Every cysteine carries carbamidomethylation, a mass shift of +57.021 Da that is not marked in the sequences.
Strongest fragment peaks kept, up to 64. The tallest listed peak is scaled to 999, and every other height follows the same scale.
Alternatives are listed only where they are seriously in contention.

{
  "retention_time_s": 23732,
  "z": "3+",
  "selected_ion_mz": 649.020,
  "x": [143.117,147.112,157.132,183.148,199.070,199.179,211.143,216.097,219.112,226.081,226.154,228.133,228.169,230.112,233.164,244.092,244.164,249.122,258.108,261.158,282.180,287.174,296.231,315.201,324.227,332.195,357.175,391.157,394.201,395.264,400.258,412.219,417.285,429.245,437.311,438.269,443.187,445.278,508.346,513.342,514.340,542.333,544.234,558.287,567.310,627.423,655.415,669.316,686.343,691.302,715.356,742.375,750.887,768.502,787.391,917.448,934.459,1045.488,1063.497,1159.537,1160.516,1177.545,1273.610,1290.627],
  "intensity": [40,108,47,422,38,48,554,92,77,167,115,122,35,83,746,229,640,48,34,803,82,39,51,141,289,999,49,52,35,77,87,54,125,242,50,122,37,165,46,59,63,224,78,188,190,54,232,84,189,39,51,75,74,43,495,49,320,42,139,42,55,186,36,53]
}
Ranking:
1) IFALPLINEFTQENAPK (confidence 99%)
Elemental formula: C91H141N21O26; Explained intensity: 93%; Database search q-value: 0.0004; Precursor neutral mass: 1944.038 Da
Peak assignments: [(147.112, "y1+"), (183.148, "internal LP-CO"), (211.143, "internal LP"), (216.097, "internal NE-CO"), (219.112, "internal FA"), (226.081, "internal NE-H2O"), (226.154, "y2-H2O+"), (228.133, "internal IN"), (230.112, "internal TQ"), (233.164, "a2+"), (244.092, "internal NE"), (244.164, "y2+"), (249.122, "internal FT"), (258.108, "internal QE"), (261.158, "b2+"), (282.180, "internal ALP"), (315.201, "y3+"), (324.227, "internal LPL"), (332.195, "b3+"), (357.175, "internal INE"), (391.157, "internal NEF"), (394.201, "y7++"), (395.264, "internal ALPL"), (412.219, "y4-NH3+"), (417.285, "a4+"), (429.245, "y4+"), (437.311, "internal LPLI"), (438.269, "internal PLIN"), (443.187, "internal QENA"), (445.278, "b4+"), (514.340, "a5+"), (542.333, "b5+"), (558.287, "y5+"), (567.310, "internal PLINE"), (627.423, "a6+"), (655.415, "b6+"), (669.316, "y6-NH3+"), (686.343, "y6+"), (742.375, "y13-NH3++"), (750.887, "y13++"), (768.502, "b7+"), (787.391, "y7+"), (934.459, "y8+"), (1045.488, "y9-H2O+"), (1063.497, "y9+"), (1159.537, "y10-H2O+"), (1160.516, "y10-NH3+"), (1177.545, "y10+"), (1273.610, "y11-NH3+"), (1290.627, "y11+")]

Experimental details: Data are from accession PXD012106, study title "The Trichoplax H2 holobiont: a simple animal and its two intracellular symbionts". This one is from Trichoplax sp. H2. The sample: material: whole animals. Proteins were subjected to digestion with trypsin. For these measurements the instrument was Q Exactive and fragmentation was done by HCD.